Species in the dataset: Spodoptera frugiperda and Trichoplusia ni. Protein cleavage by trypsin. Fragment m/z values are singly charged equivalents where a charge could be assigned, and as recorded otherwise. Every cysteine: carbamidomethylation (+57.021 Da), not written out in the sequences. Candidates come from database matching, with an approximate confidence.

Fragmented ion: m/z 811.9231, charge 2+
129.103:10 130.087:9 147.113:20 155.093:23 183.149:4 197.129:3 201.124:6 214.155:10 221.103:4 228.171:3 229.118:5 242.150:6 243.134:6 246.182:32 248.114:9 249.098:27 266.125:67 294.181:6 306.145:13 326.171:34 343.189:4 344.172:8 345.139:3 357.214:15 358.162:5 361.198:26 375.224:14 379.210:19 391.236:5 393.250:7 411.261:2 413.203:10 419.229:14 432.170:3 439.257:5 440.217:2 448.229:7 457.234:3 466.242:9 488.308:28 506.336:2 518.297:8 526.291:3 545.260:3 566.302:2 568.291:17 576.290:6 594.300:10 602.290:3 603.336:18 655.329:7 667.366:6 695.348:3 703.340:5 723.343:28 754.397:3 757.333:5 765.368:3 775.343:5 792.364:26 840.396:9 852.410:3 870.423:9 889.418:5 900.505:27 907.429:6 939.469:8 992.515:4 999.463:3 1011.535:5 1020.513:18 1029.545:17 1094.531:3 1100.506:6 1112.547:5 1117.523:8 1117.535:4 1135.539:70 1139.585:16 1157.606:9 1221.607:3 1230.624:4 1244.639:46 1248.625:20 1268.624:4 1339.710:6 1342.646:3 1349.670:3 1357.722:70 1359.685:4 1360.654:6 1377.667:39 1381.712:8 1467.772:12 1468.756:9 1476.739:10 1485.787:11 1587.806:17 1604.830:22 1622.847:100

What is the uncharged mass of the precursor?
The value is 1621.832 Da, the product of (m/z − 1.00728) and 2.

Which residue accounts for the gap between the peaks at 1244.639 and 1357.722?
Between the peaks lies a gap of 113.083, matching leucine or isoleucine (L/I), for which the residue mass is 113.084.

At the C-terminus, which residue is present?
Lysine, symbol K.

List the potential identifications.
HQLSQESPIDIEVK, secure

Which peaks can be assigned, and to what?
129.103 → y1-H2O+
130.087 → y1-NH3+
147.113 → y1+
201.124 → internal LS
214.155 → internal QL-CO
228.171 → y2-H2O+
229.118 → internal ID
242.150 → internal QL
243.134 → internal IE
246.182 → y2+
248.114 → b2-H2O+
249.098 → b2-NH3+
266.125 → b2+
326.171 → internal PID
345.139 → internal SQE
357.214 → y3-H2O+
358.162 → internal DIE
361.198 → b3-H2O+
375.224 → y3+
379.210 → b3+
413.203 → internal SPID
432.170 → internal SQES
439.257 → internal PIDI
448.229 → b4-H2O+
457.234 → internal DIEV
466.242 → b4+
488.308 → y4+
566.302 → a5+
576.290 → b5-H2O+
594.300 → b5+
603.336 → y5+
667.366 → internal PIDIEV
695.348 → a6+
723.343 → b6+
792.364 → b7-H2O+
889.418 → b8-H2O+
900.505 → y8+
907.429 → b8+
992.515 → a9+
1011.535 → y9-H2O+
1020.513 → b9+
1029.545 → y9+
1117.523 → b10-H2O+
1135.539 → b10+
1157.606 → y10+
1230.624 → b11-H2O+
1244.639 → y11+
1248.625 → b11+
1339.710 → y12-H2O+
1349.670 → a12+
1357.722 → y12+
1377.667 → b12+
1467.772 → y13-H2O+
1468.756 → y13-NH3+
1476.739 → b13+
1485.787 → y13+
1622.847 → prec+

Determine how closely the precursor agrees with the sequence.
By calculation the m/z is 811.9229, which means an error of +0.3 ppm.

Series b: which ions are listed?
b2, b3, b4, b5, b6, b8, b9, b10, b11, b12 and b13.

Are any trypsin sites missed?
Missed sites: 0.

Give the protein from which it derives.
Geminin (LOC113498846, A0A7E5W2R0, Trichoplusia ni), residues 39 to 52.